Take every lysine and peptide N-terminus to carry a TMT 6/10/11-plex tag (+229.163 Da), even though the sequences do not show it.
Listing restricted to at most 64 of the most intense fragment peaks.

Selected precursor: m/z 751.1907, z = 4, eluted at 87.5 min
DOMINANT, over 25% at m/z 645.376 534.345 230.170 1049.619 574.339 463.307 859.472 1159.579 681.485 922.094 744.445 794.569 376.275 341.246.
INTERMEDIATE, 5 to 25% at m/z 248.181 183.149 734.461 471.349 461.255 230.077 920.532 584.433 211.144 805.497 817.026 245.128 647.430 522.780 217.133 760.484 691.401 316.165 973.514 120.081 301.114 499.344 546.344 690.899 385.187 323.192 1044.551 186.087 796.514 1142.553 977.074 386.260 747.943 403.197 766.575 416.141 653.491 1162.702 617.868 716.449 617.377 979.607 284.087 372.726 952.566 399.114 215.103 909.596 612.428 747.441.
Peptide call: SGSLAVDNADPILKIPFASIASK
Certainty: firm, 99%
Theoretical neutral mass: 3000.7468 Da; Mass error: -4.4 ppm; Share of listed intensity explained: 84%; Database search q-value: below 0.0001; Protein's organism: Equus caballus; Measured neutral mass: 3000.734 Da; Order taken from the database: S1-S3, P11-I12
Fragment assignments: y1 (376.275), y2 (463.307), y3 (534.345), y4 (647.430), y5 (734.461), y6 (805.497), y7 (952.566), y8 (1049.619), y9 (1162.702), y10 2+ (760.484), y11 2+ (817.026), y13 2+ (922.094), y14 2+ (979.607), b3 (461.255), b4 (574.339), b5 (645.376), b6 (744.445), b7 (859.472), b8 (973.514), b9 (1044.551), b10 (1159.579), b14 2+ (920.532), b15 2+ (977.074), y5-H2O (716.449), b10-NH3 (1142.553), a4 (546.344), internal PI-CO (183.149), internal NA (186.087), internal PI (211.144), internal VD (215.103), internal PF-CO (217.133), internal DN (230.077), internal PF (245.128), internal DNA (301.114), internal PFA (316.165), internal PFAS (403.197), internal DNAD (416.141), internal LK (471.349), internal ILK (584.433), internal PILK (681.485), internal PILKI (794.569), imm(F) (120.081), whole tag (230.170)

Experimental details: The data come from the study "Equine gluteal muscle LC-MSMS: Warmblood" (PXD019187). organism=Equus caballus. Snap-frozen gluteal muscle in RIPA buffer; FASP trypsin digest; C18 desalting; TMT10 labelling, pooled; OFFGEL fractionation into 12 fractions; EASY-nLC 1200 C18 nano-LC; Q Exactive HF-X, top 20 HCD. Sample conditions: strain: Warmblood; material: gluteus medius muscle; mixed groups: myofibrillar myopathy and control horses in one TMT10 set; extract: RIPA buffer protein extract, tryptic peptides. Digestion enzyme: trypsin.